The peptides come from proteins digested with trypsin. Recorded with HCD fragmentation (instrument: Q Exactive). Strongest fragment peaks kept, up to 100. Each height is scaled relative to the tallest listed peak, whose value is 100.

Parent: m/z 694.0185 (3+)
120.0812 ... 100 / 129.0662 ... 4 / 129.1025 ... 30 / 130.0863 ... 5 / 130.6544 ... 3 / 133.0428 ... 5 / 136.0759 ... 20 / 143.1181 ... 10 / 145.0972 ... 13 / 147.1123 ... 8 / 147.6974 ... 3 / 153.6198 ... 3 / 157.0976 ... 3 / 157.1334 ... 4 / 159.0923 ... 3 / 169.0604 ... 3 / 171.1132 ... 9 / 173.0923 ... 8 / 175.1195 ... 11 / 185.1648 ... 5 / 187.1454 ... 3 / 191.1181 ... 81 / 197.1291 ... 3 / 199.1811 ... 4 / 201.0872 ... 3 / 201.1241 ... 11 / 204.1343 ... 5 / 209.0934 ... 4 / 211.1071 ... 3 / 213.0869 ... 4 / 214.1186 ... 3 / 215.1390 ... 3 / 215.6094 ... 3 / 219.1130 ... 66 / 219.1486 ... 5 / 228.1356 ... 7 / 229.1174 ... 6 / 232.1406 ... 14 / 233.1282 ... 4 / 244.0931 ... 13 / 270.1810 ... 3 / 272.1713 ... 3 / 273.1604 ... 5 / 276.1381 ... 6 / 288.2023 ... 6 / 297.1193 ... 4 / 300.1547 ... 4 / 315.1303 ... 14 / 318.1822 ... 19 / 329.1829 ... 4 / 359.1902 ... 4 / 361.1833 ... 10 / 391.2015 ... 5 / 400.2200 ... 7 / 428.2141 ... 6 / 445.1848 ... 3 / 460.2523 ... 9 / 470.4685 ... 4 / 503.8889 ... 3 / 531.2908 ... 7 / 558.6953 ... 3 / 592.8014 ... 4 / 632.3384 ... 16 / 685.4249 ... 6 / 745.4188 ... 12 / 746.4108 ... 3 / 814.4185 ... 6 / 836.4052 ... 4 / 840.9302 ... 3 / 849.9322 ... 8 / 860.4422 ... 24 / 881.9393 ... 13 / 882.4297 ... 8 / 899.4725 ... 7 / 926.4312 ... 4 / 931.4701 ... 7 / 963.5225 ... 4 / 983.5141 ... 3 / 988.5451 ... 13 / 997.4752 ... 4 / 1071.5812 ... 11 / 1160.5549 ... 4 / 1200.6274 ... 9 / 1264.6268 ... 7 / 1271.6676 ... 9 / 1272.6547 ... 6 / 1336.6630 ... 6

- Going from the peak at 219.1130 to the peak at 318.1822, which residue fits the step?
  The two peaks differ by 99.0692; this matches valine (V), residue mass 99.0684.

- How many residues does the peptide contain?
  Its length is 20 residues.

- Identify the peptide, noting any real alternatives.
  AFVAGADIAEM[Oxidation]KDLTAVEGR
Confidence: confident

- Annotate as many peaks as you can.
  120.0812	imm. F
191.1181	a2
219.1130	b2
860.4422	y8
318.1822	b3
632.3384	y6
232.1406	y2
315.1303	internal AGAD
881.9393	y17(2+)
145.0972	internal TA-CO
244.0931	internal GAD
988.5451	y9
745.4188	y7
201.1241	internal DI-CO
1071.5812	y10-CH4SO
175.1195	y1
361.1833	y3
143.1181	internal VA-CO
1200.6274	y11-CH4SO
1271.6676	y12-CH4SO
460.2523	y4
171.1132	internal VA
173.0923	internal TA
531.2908	y5
899.4725	y18-CH4SO(2+)
931.4701	y18(2+)
1264.6268	y11
228.1356	internal VAG
229.1174	internal DI
276.1381	internal M[Oxidation]K
129.0662	internal AG
300.1547	internal ADI
197.1291	internal LT-H2O
215.1390	internal LT
187.1454	internal LT-CO
201.0872	internal AE

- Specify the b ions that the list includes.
  b2 and b3.